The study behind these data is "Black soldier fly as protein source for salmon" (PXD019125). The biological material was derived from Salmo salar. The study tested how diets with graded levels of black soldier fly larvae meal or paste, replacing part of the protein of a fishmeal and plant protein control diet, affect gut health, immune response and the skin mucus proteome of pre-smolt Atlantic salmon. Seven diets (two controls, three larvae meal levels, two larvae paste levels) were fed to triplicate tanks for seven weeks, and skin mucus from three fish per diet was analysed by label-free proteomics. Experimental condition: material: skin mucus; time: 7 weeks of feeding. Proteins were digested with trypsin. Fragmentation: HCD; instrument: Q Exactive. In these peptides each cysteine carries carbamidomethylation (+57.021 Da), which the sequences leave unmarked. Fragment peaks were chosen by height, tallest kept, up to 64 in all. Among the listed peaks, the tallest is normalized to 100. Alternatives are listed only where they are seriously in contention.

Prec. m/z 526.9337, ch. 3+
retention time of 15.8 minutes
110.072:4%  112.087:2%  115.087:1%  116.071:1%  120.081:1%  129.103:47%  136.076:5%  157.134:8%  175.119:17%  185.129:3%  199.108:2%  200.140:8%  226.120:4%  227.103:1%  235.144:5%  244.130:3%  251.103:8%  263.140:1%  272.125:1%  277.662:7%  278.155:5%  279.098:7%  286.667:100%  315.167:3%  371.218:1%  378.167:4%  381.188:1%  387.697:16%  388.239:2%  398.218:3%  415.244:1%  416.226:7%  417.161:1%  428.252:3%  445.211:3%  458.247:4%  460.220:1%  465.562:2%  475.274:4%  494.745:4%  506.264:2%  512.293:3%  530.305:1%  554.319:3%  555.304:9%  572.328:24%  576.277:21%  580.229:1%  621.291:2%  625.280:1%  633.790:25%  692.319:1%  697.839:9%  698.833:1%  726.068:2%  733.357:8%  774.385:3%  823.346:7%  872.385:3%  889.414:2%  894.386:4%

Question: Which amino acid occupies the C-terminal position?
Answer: Arginine, i.e. R.

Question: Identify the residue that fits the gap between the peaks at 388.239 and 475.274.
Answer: The step is 87.035; serine (S) has residue mass 87.032 and matches it.

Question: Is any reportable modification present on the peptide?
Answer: Nope.

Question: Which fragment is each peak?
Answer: imm(R-NH3) = 112.087 | imm(Y) = 136.076 | a2 = 157.134 | y1 = 175.119 | b2 = 185.129 | internal-AK = 200.140 | internal-YV-CO = 235.144 | internal-KD = 244.130 | internal-DY-CO = 251.103 | internal-YV = 263.140 | y5-H2O 2+ = 277.662 | y5-NH3 2+ = 278.155 | internal-DY = 279.098 | y5 2+ = 286.667 | internal-AKD = 315.167 | y3-NH3 = 371.218 | internal-DYV = 378.167 | y7 2+ = 387.697 | y3 = 388.239 | internal-PSGR = 398.218 | internal-VDSD = 417.161 | b4 = 428.252 | y8 2+ = 445.211 | y4-NH3 = 458.247 | y12 3+ = 465.562 | y4 = 475.274 | y9 2+ = 494.745 | internal-KDYV = 506.264 | y5-H2O = 554.319 | y5-NH3 = 555.304 | y5 = 572.328 | y10 2+ = 576.277 | y11-NH3 2+ = 625.280 | y11 2+ = 633.790 | y12 2+ = 697.839 | y13 2+ = 733.357 | y7 = 774.385 | y8-NH3 = 872.385 | y8 = 889.414

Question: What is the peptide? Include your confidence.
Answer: {"IAKDYVDSDPSGRR": 0.99}